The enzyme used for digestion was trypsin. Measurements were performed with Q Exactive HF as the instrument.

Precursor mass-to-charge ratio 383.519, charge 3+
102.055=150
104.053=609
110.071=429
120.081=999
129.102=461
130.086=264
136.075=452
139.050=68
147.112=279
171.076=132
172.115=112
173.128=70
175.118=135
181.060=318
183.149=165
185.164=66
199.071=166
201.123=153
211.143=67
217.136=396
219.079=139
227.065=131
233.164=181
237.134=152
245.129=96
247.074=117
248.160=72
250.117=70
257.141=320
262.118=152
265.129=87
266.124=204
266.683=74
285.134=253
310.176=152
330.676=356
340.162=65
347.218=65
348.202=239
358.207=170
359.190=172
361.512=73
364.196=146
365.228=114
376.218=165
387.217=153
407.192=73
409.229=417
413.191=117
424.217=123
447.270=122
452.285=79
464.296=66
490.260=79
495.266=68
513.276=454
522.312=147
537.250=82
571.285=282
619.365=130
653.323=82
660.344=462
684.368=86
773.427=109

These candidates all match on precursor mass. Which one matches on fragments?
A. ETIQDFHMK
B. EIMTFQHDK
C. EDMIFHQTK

Choice C (EDMIFHQTK). Matches (b and y ions) = 1 for A, 1 for B and 9 for C.

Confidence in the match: secure, 99%
Peaks accounted for:
147.112  y1
248.160  y2
376.218  y3
513.276  y4
257.141  y4 2+
660.344  y5
330.676  y5 2+
773.427  y6
387.217  y6 2+
129.102  y1-H2O
130.086  y1-NH3
358.207  y3-H2O
359.190  y3-NH3
495.266  y4-H2O
227.065  b2-H2O
102.055  a1
217.136  internal-MI-CO
219.079  internal-DM-CO
245.129  internal-MI
247.074  internal-DM
266.124  internal-HQ
285.134  internal-FH
413.191  internal-FHQ
104.053  imm(M)
110.071  imm(H)
120.081  imm(F)
Probable second peptide in the scan: KVHVIFNYK, 3+, precursor 383.23. Ions: y2 310.176, b3 365.228, y3 424.217, b4 464.296, y4 571.285, y5 684.368